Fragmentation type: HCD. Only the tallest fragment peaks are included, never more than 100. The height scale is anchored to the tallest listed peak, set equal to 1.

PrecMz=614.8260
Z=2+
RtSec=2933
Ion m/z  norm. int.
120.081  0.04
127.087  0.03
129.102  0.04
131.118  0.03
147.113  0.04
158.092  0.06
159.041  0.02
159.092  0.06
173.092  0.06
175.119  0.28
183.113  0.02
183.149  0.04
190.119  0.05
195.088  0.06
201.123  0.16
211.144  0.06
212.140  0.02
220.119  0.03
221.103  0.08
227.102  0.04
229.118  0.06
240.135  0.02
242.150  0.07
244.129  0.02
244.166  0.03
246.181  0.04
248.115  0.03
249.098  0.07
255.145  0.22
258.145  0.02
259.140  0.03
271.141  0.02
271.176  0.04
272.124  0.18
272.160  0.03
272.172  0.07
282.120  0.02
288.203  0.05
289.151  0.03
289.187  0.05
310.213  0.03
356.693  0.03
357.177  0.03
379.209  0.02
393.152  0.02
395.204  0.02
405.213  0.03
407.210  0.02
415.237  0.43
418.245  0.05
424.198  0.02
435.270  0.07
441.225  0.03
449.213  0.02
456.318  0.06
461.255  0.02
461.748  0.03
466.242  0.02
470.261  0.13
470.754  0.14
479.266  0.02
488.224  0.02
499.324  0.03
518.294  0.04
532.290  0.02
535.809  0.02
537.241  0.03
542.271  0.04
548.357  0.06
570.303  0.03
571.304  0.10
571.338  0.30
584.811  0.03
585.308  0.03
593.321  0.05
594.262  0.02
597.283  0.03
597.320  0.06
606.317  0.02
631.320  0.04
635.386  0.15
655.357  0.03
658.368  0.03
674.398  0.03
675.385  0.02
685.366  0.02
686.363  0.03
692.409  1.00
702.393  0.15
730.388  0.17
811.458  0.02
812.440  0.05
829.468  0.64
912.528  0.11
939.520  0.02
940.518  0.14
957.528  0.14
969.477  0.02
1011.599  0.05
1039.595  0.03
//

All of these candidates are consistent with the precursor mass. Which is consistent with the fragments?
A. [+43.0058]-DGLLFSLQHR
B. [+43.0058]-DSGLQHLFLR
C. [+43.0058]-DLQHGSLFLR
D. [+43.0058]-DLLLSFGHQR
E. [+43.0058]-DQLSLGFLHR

Option: C; peptide: [+43.0058]-DLQHGSLFLR.

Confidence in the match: confident
Labelled peaks:
692.41	y6
829.47	y7
415.24	y7++
175.12	y1
272.12	b2
201.12	int SL
635.39	y5
470.75	y8-NH3++
957.53	y8
470.26	y8-H2O++
242.15	int LQ
435.27	y3
195.09	int HG
158.09	y1-NH3
548.36	y4
288.20	y2
812.44	y7-NH3
418.25	y3-NH3
120.08	F immonium
271.18	y2-NH3
674.40	y6-H2O
537.24	b4
405.21	int GSLF
240.14	int GSL-H2O
675.39	y6-NH3
395.20	int HGSL
479.27	y8++
606.32	precursor-NH3++
535.81	y9++
811.46	y7-H2O
939.52	y8-H2O
594.26	b5
159.04	b1
244.13	a2
183.11	int SL-H2O
379.21	int LQH
258.15	int GSL
282.12	int HGS